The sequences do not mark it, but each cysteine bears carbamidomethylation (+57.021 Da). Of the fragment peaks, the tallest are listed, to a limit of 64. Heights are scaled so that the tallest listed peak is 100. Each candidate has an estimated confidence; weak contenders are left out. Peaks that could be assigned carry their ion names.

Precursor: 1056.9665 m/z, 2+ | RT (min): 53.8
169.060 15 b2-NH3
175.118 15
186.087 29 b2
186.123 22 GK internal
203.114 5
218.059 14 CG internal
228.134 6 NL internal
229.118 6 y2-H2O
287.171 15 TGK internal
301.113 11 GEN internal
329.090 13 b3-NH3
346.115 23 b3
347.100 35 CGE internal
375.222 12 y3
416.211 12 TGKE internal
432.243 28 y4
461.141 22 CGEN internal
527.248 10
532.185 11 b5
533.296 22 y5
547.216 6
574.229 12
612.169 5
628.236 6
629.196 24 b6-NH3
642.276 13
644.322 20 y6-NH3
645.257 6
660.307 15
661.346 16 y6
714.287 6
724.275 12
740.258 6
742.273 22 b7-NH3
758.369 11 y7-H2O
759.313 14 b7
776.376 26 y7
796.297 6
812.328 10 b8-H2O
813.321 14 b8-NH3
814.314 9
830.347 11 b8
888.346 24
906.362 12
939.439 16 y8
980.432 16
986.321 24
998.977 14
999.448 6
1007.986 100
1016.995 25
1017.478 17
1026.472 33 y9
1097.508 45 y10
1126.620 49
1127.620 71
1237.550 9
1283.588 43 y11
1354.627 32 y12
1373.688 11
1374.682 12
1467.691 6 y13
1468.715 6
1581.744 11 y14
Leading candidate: GQCGENLAWASYDQTGKEV
Probability correct: 99%
Chemical formula: C89H133N25O33S
Theoretical neutral mass: 2111.9218 Da
Explained intensity: 55%
Protein match: Golgi-associated plant pathogenesis-related protein 1 (GLIPR2, Q9H4G4)
Position in protein: 61-79
Observed mass: 2111.918 Da
Residues the ladder does not order: G1-Q2, G4-E5, K17-V19

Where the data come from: The origin of the sample is Homo sapiens. Sample details: clinical group: rheumatoid arthritis; material: CD14+ monocytes; treatment: tocilizumab; time: 4 months; method: LC-MS/MS Q Exactive. Fragment ions were generated by HCD.